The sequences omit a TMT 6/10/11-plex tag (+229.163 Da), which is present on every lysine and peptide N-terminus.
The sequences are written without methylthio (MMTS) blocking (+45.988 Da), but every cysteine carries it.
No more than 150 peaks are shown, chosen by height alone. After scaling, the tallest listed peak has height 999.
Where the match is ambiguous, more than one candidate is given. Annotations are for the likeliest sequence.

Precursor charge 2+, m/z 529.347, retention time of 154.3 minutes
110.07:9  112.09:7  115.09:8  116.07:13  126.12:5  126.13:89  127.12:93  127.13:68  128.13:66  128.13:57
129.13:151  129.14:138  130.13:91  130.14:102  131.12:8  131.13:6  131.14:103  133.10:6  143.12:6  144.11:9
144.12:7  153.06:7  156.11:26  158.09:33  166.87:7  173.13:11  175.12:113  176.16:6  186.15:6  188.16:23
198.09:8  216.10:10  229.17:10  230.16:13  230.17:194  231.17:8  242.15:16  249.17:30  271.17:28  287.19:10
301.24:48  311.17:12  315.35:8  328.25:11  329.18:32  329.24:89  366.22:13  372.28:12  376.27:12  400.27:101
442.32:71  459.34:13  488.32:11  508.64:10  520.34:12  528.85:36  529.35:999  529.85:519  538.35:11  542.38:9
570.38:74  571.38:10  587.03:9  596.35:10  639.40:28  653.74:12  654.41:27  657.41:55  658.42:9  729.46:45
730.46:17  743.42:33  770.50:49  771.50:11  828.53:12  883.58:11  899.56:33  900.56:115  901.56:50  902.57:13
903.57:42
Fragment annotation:
529.35 precursor++
529.85 precursor++ M+1
230.17 whole tag
129.13 reporter ion
129.14 reporter ion
175.12 y1
131.14 reporter ion
130.14 reporter ion
127.12 reporter ion
130.13 reporter ion
329.24 b1
126.13 reporter ion
570.38 b3
442.32 b2
127.13 reporter ion
128.13 reporter ion
128.13 reporter ion
657.41 b4
770.50 b5
301.24 a1
729.46 y6
158.09 y1-NH3
329.18 internal LQS
639.40 b4-H2O
271.17 y2-NH3
730.46 y6 M+1
242.15 internal LQ
520.34 precursor-H2O++
311.17 internal LQS-H2O
883.58 b6
488.32 y4
771.50 b5 M+1
571.38 b3 M+1
216.10 internal QS
658.42 b4 M+1
542.38 a3
231.17 whole tag M+1
198.09 internal QS-H2O
112.09 Imm-R-NH3
131.13 reporter ion
126.12 reporter ion
Candidates, best first:
1. VLQSLLR - 70%
2. VIQSILR - 10%
3. VLQSLIR - 10%

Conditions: Organisms in this study: Mus musculus and Rattus norvegicus. Enzyme used for proteolysis: trypsin. Run on Q Exactive HF.